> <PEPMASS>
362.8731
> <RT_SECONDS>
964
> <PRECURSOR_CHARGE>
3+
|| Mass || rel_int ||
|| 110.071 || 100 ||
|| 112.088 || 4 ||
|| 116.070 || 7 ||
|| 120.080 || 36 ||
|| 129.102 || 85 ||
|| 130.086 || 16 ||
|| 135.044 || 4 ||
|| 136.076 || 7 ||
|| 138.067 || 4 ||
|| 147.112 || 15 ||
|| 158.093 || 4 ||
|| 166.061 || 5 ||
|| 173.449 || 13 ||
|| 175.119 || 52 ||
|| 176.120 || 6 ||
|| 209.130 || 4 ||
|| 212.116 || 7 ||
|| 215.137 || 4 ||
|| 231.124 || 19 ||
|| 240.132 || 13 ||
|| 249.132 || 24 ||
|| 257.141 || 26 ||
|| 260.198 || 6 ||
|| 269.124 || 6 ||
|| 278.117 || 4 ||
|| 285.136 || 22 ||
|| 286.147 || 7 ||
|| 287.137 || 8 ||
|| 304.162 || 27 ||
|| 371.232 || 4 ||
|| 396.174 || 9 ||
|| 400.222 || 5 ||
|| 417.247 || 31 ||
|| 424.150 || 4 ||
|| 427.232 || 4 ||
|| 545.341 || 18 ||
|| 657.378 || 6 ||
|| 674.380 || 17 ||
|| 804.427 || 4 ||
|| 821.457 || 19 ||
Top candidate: KHFEKLER (prob. 0.99)
Modifications: none
Elemental formula: C49H79N15O13
Theoretical neutral mass: 1085.5982 Da
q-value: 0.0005
Identified fragments:
  110.071 imm(H)
  112.088 imm(R-NH3)
  120.080 imm(F)
  158.093 y1-NH3
  175.119 y1
  176.120 y1 isotope
  209.130 y3 2+
  249.132 b2-NH3
  257.141 int HF-CO
  285.136 int HF
  286.147 y2-H2O
  287.137 y2-NH3
  304.162 y2
  371.232 int EKL
  400.222 y3-NH3
  417.247 y3
  545.341 y4
  674.380 y5
  804.427 y6-NH3
  821.457 y6

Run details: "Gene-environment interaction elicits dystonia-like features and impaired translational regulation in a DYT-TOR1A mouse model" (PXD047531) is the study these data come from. organism=Mus musculus. Experimental condition: material: cerebral cortex; treatment: naive (no nerve injury); fraction: 5. Proteins were cut into peptides with trypsin. MS instrument: Orbitrap Fusion | fragmentation: HCD.